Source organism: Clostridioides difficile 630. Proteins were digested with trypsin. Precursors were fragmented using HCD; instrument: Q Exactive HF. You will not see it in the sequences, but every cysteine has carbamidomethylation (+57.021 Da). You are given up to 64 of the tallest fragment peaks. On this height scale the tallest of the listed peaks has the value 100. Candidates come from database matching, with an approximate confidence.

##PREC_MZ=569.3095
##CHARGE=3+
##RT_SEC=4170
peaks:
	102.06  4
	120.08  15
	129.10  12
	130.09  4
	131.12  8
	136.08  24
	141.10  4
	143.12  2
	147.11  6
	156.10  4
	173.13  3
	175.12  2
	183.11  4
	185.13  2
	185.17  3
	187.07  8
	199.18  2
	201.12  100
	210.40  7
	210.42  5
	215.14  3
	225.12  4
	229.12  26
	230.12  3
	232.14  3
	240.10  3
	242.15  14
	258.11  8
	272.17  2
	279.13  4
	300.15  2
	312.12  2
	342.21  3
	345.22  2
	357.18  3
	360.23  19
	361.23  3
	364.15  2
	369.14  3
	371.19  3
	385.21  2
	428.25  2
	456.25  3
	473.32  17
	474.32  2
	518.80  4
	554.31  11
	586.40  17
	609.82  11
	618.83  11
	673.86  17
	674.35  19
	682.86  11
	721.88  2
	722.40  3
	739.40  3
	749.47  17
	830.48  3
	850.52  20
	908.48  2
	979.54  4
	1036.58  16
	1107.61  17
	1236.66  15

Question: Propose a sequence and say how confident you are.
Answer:
1. DIIQEAGETYLIGRK, probability 0.99

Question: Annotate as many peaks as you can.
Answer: 102.06 is imm E, 129.10 is y1-18, 130.09 is y1-17, 136.08 is imm Y, 147.11 is y1, 187.07 is GE internal, 201.12 is a2, 229.12 is b2, 230.12 is QE-28 internal, 240.10 is QE-18 internal, 242.15 is IQ internal, 258.11 is QE internal, 342.21 is b3, 360.23 is y3, 371.19 is IQE internal, 473.32 is y4, 518.80 is y9^2, 554.31 is y10^2, 586.40 is y5, 609.82 is y11-18^2, 618.83 is y11^2, 673.86 is y12-18^2, 674.35 is y12-17^2, 682.86 is y12^2, 739.40 is y13^2, 749.47 is y6, 850.52 is y7, 979.54 is y8, 1036.58 is y9, 1107.61 is y10, 1236.66 is y11

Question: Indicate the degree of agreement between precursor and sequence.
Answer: The computed m/z is 569.3088; the error is therefore +1.2 ppm.

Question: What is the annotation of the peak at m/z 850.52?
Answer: The identity of the m/z 850.52 peak is y7: the last 7 residues (TYLIGRK), charge 1+.